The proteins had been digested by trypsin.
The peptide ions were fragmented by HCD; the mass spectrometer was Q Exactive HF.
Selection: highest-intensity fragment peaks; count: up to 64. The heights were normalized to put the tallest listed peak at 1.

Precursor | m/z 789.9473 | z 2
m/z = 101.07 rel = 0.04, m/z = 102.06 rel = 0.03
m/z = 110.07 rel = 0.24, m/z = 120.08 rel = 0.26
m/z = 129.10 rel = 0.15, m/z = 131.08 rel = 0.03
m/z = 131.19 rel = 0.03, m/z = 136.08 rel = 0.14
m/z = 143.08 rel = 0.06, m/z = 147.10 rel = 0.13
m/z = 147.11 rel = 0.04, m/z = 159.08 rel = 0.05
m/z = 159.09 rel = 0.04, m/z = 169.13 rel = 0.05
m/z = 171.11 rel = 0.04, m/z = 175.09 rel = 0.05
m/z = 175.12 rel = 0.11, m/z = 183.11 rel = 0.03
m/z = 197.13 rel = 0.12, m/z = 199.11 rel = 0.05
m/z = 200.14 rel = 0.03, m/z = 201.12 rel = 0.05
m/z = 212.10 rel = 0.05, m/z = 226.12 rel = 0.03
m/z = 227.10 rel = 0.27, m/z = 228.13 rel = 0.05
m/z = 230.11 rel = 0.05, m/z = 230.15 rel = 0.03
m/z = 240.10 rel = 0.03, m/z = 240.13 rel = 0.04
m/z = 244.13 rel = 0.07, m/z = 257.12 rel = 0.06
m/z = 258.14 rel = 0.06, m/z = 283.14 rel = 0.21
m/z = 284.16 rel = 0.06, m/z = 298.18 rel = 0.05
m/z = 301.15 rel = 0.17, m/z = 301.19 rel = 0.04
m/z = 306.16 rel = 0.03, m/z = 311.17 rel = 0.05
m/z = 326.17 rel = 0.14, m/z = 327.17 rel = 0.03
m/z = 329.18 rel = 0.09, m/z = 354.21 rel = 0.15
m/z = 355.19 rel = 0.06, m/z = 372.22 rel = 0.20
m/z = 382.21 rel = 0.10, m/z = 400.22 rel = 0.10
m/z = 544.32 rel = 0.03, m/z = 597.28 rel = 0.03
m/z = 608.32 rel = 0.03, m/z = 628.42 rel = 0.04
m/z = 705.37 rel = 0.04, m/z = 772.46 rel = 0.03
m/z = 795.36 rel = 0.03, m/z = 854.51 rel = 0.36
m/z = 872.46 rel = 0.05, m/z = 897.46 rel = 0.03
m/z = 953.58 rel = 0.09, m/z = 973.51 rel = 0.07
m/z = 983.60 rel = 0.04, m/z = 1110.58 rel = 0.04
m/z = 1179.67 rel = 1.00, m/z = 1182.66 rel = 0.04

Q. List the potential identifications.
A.
- AATGVPEVPEAVVALR, probability 0.99

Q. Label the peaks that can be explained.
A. {"immonium E": 102.06, "b2": 143.08, "y1": 175.12, "internal-ATG-H2O": 212.10, "b3-H2O": 226.12, "internal-ATG": 230.11, "internal-TGV-H2O": 240.13, "b3": 244.13, "internal-TGV": 258.14, "b4-H2O": 283.14, "b4": 301.15, "internal-VPE": 326.17, "internal-ATGV": 329.18, "a5": 372.22, "b5-H2O": 382.21, "b5": 400.22, "y6": 628.42, "y8": 854.51, "y9": 953.58, "y11": 1179.67}

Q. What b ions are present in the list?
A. b2, b3, b4 and b5.

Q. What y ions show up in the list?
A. y1, y6, y8, y9 and y11.

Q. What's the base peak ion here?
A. Ion: y11. m/z: 1179.67. Corresponds to the last 11 residues (PEVPEAVVALR), charge 1+.